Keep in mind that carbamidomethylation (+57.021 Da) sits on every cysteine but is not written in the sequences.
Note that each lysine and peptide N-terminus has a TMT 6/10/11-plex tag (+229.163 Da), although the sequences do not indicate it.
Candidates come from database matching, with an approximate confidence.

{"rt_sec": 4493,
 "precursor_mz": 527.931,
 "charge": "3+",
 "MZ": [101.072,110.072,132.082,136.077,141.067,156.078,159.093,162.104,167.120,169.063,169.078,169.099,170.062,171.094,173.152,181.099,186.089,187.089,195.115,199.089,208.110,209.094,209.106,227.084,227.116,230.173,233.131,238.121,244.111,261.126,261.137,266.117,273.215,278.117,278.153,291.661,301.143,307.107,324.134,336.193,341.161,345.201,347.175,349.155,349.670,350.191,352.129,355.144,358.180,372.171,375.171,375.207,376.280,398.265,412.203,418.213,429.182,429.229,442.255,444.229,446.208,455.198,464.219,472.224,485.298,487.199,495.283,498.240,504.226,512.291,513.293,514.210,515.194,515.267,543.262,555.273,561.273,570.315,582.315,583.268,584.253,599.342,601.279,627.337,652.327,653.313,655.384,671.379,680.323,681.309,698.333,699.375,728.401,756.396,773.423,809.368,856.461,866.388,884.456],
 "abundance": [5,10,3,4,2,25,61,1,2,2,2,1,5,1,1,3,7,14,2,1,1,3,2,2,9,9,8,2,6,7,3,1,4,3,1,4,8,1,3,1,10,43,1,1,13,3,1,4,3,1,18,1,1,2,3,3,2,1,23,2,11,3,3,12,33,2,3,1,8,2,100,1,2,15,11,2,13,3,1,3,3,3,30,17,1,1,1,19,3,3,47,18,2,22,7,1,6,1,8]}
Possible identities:
#1 DPAWGQPPYNAH (confidence 0.99)
Molecular formula: C70[13C]4H101N18[15N]O20; Theoretical neutral mass: 1580.7575 Da; Intensity explained: 79%; Bond coverage: 11 of 11; Species: Desulfitobacterium hafniense; Measured neutral mass: 1580.771 Da; Residues the ladder does not order: none
Ions assigned:
- 513.293: b3
- 159.093: imm(W)
- 698.333: y6
- 345.201: b1
- 485.298: a3
- 601.279: y5
- 156.078: y1
- 442.255: b2
- 756.396: b5
- 671.379: a4
- 699.375: b4
- 375.171: int. PYN
- 349.670: y6++
- 472.224: int. PPYN
- 543.262: int. PPYNA
- 446.208: int. PYNA
- 341.161: y3
- 110.072: imm(H)
- 227.116: y2
- 230.173: whole tag
- 301.143: y5++
- 884.456: b6
- 504.226: y4
- 233.131: int. PY-CO
- 186.089: int. GQ
- 261.126: int. PY
- 856.461: a6
- 244.111: int. WG
- 101.072: imm(Q)
- 136.077: imm(Y)
- 584.253: y5-NH3
- 358.180: int. PPY
- 681.309: y6-NH3
- 324.134: y3-NH3
- 412.203: int. PAWG
- 495.283: b3-H2O
- 278.117: int. YN
- 209.106: y2-H2O
- 728.401: a5
- 195.115: int. PP
- 167.120: int. PP-CO
- 487.199: y4-NH3
- 372.171: int. WGQ
- 349.155: int. YNA
- 866.388: y8-NH3
- 169.099: int. PA
- 809.368: y7-NH3

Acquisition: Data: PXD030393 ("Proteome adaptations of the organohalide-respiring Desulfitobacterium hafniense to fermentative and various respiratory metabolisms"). Taxonomy: Desulfitobacterium hafniense DCB-2. Sample conditions: strain: DCB-2; material: cells; extract: OFF-Gel peptide fraction; fraction: 05. Peptides were generated by digestion with trypsin. Instrument: Orbitrap Fusion Lumos (fragmentation by HCD).